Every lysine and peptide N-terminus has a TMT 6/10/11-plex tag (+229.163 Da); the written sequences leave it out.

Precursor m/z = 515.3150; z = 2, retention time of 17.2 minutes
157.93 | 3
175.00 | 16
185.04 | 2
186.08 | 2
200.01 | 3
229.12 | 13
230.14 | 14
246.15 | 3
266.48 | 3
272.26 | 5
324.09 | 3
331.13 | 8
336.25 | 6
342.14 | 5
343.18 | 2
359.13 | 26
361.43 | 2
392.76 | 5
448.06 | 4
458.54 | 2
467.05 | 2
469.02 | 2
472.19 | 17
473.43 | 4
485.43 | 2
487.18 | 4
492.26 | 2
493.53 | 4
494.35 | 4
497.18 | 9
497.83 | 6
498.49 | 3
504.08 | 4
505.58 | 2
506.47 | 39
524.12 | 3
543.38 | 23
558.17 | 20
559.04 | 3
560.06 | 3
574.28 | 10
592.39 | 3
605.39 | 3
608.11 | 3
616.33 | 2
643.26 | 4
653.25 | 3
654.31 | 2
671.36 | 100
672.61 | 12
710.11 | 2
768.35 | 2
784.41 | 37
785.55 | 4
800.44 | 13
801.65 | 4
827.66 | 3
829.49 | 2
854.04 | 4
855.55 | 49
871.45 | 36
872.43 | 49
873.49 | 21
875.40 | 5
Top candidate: ELAQLAR (60%); else ELAQIAR (30%); else EIAQLAR (5%); else ALEQLAR (5%)
Neutral mass: 1028.615 Da
Fragment assignments for the first candidate: 671.36 y6, 855.55 b6, 506.47 precursor-H2O++, 784.41 b5, 359.13 y3 or b1, 543.38 b3, 558.17 y5, 472.19 b2, 175.00 y1, 229.12 y2-NH3, 331.13 a1, 342.14 y3-NH3, 487.18 y4, 785.55 b5 isotope, 157.93 y1-NH3, 559.04 y5 isotope, 246.15 y2

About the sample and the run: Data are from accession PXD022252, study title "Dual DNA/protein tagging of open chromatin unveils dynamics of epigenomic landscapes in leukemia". The origin of the sample is Homo sapiens. Recorded for this sample: material: nuclear lysate; extract: streptavidin enrichment of biotin-tagged chromatin proteins. Digested with trypsin. For these measurements the instrument was LTQ Orbitrap and fragmentation was done by CID. Fragment m/z values are accurate only to about 0.5.